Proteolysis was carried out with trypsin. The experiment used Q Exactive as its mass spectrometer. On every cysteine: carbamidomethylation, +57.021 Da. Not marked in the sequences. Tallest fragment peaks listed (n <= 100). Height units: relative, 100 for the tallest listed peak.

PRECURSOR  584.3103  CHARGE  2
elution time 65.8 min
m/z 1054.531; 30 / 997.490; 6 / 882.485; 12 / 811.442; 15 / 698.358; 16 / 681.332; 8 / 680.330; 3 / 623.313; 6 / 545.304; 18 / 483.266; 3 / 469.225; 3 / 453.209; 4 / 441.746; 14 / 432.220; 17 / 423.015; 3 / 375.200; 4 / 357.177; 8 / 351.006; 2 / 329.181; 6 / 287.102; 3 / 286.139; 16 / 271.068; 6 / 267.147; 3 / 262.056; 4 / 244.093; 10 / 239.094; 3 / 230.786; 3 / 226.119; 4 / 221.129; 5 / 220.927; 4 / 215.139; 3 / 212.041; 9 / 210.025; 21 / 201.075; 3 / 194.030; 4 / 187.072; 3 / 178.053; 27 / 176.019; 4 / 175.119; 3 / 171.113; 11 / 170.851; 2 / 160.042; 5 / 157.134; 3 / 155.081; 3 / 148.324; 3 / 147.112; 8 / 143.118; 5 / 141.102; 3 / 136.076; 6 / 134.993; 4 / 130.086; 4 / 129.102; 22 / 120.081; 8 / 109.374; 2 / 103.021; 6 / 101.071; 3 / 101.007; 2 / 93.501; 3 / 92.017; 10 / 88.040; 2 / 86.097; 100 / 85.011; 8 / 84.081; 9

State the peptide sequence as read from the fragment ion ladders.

Precursor at m/z 584.3103 and 2+, hence neutral mass 1166.606 Da.

From the C-terminus, the y series, with water plus one proton (19.018) as its origin:
y1 147.112: +128.094 = K
y(n) 375.200: +228.088 = tentatively M + P, or N + N, order unknown
y(n) 432.220: +57.020 = G
y(n) 545.304: +113.084 = L/I
y(n) 698.358: +153.054 = H(+15.99)
y(n) 811.442: +113.084 = L/I
y(n) 882.485: +71.043 = A
y(n) 1054.531: +172.046 = tentatively D + G, order unknown
Remainder from the last y ion to MH+: 113.08 = L/I

b ladder, starting at 1.007 for a proton, read from the N-terminus:
b2 171.113: +170.106 = tentatively A + V, or G + L/I, order unknown
b3 286.139: +115.026 = D
b4 357.177: +71.038 = A
b(n) 623.313: +266.136 = residues left unassigned

Joining the ladders at b 171.113 and y 1054.531: 57.02 = G

The steps fix LGDALH(ox)LG{228.088}K, where a mass stands for residues that they leave open. L = Leu or Ile.

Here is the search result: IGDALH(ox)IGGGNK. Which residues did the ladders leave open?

GGN accounts for the 228.088 gap (calc. 228.086).
The peptide's calculated mass is 1166.604 Da.

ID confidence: highly likely
Peak assignments: 147.112 y1, 375.200 y4, 432.220 y5, 545.304 y6, 698.358 y7, 811.442 y8, 882.485 y9, 441.746 y9^2+, 1054.531 y11, 171.113 b2, 286.139 b3, 357.177 b4, 623.313 b6, 129.102 y1-H2O, 130.086 y1-NH3, 681.332 y7-NH3, 143.118 a2, 329.181 a4, 187.072 internal DA, 244.093 internal GDA, 267.147 internal LH(ox), 453.209 internal DALH(ox), 84.081 immonium K-NH3, 86.097 immonium L/I, 88.040 immonium D